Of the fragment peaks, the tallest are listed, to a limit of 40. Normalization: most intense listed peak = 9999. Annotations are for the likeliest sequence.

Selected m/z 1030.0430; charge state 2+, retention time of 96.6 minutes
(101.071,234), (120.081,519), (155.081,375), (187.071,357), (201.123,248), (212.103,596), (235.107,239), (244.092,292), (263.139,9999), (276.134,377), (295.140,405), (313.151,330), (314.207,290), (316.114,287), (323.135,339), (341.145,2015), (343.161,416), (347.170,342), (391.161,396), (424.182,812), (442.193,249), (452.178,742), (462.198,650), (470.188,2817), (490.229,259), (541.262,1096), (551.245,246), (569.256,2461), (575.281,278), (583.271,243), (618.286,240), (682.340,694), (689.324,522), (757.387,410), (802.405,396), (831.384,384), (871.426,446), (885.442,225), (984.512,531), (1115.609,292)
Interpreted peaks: 263.139 y2 +PF, 831.384 y8, 343.161 b4, 490.229 b5 +F, 618.286 b6 +Q, 689.324 b7 +A, 802.405 b8 +I, 1115.609 b11 +TVL, 885.442 b9-H2O, 984.512 b10-H2O, 155.081 PG internal, 187.071 GE internal, 201.123 TV internal, 212.103 PGG internal, 244.092 GGE internal, 276.134 FQ internal, 314.207 ITV internal, 316.114 GEE internal, 341.145 PGGE internal, 347.170 FQA internal, 391.161 DFQ internal, 462.198 DFQA internal, 470.188 PGGEE internal, 569.256 PGGEEV internal, 101.071 Imm-Q, 120.081 Imm-F
Sequence: GGIDFQAITVLLPGGEEVPF (prob. 0.90)
PTMs: none
Precursor error: +2.0 ppm
Explained intensity: 80%
Bonds covered: 8 of 19
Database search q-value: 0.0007
Taxon: Synechococcus elongatus
Specificity: one end was not made by the enzyme
Residues the ladder does not order: G1-D4, T9-L11, P13-V18, P19-F20

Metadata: Origin (species): Synechococcus elongatus PCC 7942 = FACHB-805. Sample conditions: strain: PCC 7942; material: isolated thylakoid membranes; genotype: wild type; medium: BG11; treatment: growth light (40 µmol photons m-2 s-1); time: 14 days. The proteins were cleaved with trypsin. The instrument used was Q Exactive.